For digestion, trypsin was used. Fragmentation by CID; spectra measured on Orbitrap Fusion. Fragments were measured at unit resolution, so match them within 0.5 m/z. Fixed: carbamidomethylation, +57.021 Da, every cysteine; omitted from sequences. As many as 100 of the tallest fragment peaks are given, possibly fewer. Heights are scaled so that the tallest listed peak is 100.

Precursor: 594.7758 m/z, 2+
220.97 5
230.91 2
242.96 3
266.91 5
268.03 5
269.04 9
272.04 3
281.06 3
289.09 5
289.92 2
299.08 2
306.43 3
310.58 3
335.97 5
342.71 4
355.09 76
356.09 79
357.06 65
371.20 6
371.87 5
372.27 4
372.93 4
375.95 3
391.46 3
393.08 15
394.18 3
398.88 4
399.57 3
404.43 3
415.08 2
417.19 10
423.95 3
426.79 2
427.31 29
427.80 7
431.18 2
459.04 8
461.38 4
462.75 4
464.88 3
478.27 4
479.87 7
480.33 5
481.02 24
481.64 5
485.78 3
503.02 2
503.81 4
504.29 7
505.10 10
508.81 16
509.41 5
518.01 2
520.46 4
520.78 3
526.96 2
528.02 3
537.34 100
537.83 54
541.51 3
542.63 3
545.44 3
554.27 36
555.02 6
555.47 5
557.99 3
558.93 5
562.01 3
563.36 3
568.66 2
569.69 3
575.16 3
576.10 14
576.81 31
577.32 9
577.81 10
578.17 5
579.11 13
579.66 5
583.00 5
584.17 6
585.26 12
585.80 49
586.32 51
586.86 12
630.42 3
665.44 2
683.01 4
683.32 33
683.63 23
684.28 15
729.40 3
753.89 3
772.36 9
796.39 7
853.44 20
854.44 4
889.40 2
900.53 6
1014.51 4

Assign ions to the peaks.
289.09 -> y2; 417.19 -> y3; 554.27 -> y4; 683.32 -> y5; 796.39 -> y6; 853.44 -> y7; 427.31 -> y7(2+); 508.81 -> y8(2+); 537.34 -> y9(2+); 393.08 -> b4; 772.36 -> b7; 1014.51 -> b9; 585.80 -> precursor-H2O(2+); 394.18 -> b4 13C; 854.44 -> y7 13C

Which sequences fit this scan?
DGYGIEHQNR - firm